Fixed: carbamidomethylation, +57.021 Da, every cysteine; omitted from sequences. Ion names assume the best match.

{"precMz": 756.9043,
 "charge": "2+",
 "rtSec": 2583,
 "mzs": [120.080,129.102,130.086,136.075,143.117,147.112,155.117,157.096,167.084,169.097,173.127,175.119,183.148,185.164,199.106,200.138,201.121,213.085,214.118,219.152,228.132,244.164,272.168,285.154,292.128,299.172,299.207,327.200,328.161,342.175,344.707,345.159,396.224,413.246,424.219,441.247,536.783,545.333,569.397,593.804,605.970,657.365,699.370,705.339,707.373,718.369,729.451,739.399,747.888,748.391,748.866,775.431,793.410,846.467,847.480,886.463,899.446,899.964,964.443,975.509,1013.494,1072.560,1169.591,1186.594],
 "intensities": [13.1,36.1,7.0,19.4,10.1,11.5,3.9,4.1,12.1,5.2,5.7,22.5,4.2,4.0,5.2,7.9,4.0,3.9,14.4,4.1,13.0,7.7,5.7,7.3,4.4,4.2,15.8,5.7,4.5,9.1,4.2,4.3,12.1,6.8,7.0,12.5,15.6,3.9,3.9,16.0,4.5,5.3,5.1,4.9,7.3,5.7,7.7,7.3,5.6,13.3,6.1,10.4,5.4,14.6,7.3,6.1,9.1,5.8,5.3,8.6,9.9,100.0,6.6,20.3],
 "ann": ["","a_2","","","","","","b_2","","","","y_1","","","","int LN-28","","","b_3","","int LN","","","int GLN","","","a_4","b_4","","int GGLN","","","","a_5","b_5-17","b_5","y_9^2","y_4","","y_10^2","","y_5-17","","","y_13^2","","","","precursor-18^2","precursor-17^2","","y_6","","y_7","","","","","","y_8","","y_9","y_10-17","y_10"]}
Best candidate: VGGLNPEATEEKIR
Confidence: 99%
Next best: none
Molecular formula: C64H109N19O23
Theoretical neutral mass: 1511.7944 Da
Precursor error: -0.2 ppm
Share of listed intensity explained: 60%
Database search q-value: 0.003
Observed mass: 1511.794 Da
Specificity: one end was not made by the enzyme

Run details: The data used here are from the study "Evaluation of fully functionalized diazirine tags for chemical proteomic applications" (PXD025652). Taxon: Homo sapiens. Cleavage enzyme: trypsin. The instrument was Orbitrap Fusion Lumos, and the fragmentation method was HCD.